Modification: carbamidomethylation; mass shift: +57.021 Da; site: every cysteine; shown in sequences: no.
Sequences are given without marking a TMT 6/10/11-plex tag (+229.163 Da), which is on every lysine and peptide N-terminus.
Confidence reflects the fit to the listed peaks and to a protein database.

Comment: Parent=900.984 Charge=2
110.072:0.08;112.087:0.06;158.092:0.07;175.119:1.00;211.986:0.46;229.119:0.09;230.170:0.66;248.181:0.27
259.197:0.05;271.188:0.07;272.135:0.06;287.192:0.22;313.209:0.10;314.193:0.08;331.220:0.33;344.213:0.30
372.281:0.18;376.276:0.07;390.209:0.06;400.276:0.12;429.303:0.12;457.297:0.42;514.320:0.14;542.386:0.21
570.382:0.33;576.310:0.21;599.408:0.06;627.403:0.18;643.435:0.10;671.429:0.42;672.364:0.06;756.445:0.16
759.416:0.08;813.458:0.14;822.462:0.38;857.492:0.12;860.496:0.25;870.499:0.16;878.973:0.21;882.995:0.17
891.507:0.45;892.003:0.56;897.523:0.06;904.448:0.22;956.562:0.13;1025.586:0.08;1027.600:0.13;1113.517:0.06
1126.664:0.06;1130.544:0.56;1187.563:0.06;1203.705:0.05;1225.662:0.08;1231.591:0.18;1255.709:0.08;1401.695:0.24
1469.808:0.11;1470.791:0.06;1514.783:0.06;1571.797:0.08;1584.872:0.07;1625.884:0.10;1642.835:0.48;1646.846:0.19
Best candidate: GIGLTPEGAAESVTNR [99%]
Modifications: only the fixed ones; Matched intensity: 47%; Cleavages seen: 10 of 15; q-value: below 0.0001; Neutral mass: 1799.953 Da; Order not shown by the fragments: P6-E7, G8-A9, A10-E11, S12-V13, T14-N15
Annotated peaks:
- 175.119: y1
- 230.170: cleaved tag
- 1130.544: y11
- 671.429: b5
- 457.297: b3
- 570.382: b4
- 1401.695: y14
- 904.448: y9
- 287.192: b1
- 542.386: a4
- 576.310: y5
- 372.281: a2
- 1231.591: y12
- 400.276: b2
- 429.303: a3
- 643.435: a5
- 1225.662: b11
- 1025.586: b9
- 158.092: y1-NH3
- 1514.783: y15
- 390.209: y3
- 1113.517: y11-NH3
- 112.087: imm(R-NH3)
- 897.523: b7
- 272.135: y2-NH3
- 259.197: a1

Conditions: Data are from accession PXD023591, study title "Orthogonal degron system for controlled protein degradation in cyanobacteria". Sample source (organism): Synechococcus elongatus PCC 7942 = FACHB-805. The sample: strain: PCC 7942; method: TMT labelling, nanoLC-MS/MS Q Exactive HF-X, HCD DDA; mixed conditions: uninduced, 2 h induced, 4 h induced degron system (3 replicates each). Proteins were proteolysed with trypsin.